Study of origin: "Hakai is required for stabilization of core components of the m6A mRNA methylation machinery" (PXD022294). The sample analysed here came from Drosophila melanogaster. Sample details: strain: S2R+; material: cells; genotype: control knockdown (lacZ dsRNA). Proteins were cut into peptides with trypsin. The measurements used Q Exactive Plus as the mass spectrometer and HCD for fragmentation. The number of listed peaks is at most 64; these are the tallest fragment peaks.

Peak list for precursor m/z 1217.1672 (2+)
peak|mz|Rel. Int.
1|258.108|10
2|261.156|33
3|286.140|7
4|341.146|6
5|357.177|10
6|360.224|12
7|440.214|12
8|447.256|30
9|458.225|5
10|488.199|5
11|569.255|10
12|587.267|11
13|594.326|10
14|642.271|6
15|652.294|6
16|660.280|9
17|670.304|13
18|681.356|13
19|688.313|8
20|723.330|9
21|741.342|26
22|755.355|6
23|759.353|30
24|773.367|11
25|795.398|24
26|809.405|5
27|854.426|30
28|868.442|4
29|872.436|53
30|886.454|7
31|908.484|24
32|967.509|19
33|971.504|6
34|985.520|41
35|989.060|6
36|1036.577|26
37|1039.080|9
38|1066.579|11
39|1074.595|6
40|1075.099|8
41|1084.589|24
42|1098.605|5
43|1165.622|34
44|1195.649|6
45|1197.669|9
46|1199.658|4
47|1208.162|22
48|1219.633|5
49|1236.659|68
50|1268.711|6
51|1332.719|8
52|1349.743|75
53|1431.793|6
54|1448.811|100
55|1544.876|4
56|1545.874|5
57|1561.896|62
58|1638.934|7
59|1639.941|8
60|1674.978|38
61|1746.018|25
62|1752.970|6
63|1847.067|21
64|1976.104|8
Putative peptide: VGEATETALIVLAEKLNSFSVNK - almost certain, 99%
Monoisotopic mass: 2432.3163 Da; Error: +1.5 ppm; Backbone bonds with an ion: 19 of 22; Source protein: Calcium-transporting ATPase sarcoplasmic/endoplasmic reticulum type (SERCA, P22700); Position in protein: 437-459; Stretches of unproven order: V1-E3, N22-K23
Ions assigned: 261.156: y(2), 360.224: y(3), 447.256: y(4), 594.326: y(5), 681.356: y(6), 795.398: y(7), 908.484: y(8), 1036.577: y(9), 1165.622: y(10), 1236.659: y(11), 1349.743: y(12), 1448.811: y(13), 1561.896: y(14), 1674.978: y(15), 1746.018: y(16), 1847.067: y(17), 1976.104: y(18), 1039.080: y(19)^2, 1074.595: y(20)^2, 286.140: b(3), 357.177: b(4), 458.225: b(5), 587.267: b(6), 688.313: b(7), 759.353: b(8), 872.436: b(9), 985.520: b(10), 1084.589: b(11), 1197.669: b(12), 1268.711: b(13), 1638.934: b(16), 1752.970: b(17), 1219.633: y(11)-NH3, 1332.719: y(12)-NH3, 1431.793: y(13)-NH3, 1544.876: y(14)-NH3, 440.214: b(5)-H2O, 569.255: b(6)-H2O, 670.304: b(7)-H2O, 741.342: b(8)-H2O, 854.426: b(9)-H2O, 967.509: b(10)-H2O, 1066.579: b(11)-H2O, 1208.162: prec-H2O^2, 258.108: internal GEA, 1075.099: y(20)^2 iso1, 1545.874: y(14)-NH3 iso1, 1639.941: b(16) iso1